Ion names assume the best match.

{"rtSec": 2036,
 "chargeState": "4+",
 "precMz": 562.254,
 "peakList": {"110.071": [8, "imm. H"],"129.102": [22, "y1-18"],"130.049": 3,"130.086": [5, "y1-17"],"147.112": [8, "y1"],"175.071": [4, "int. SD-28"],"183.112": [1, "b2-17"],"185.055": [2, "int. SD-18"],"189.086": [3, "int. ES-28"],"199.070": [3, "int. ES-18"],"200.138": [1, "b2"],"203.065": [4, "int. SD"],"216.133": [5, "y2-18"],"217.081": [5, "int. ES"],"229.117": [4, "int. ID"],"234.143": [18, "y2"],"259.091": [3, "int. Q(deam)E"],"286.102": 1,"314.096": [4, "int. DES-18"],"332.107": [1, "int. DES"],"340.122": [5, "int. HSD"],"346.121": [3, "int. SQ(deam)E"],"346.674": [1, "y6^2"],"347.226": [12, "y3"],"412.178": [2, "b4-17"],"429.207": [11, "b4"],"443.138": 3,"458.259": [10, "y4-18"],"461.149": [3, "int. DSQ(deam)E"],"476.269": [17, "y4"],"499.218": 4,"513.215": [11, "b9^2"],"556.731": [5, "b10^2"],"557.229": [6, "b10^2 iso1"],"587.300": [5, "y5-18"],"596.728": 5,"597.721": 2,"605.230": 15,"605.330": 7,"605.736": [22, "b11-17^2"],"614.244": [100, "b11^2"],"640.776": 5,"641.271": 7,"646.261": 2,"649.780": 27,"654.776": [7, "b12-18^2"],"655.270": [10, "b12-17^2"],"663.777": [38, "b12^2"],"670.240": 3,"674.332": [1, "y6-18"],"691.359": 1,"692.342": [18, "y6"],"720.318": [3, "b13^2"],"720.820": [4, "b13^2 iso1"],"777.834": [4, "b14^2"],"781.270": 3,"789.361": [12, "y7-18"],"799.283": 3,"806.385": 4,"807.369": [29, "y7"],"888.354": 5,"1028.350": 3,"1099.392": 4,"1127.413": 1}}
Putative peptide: KANDESNEHSDVIDSQ(deam)ELSK
Assignment confidence: 0.99
Modified residues: deamidation on Q16; Elemental formula: C90H144N26O41; Explained intensity: 81%; Bond coverage: 12 of 19; From protein: Osteopontin (SPP1, P10451); Taxon: Homo sapiens; Order not shown by the fragments: K1-A2, N3-D4, E5-H9, S15-Q16

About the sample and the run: The biological material was derived from Homo sapiens. Proteolysis was carried out with trypsin. How were the ions fragmented? By HCD.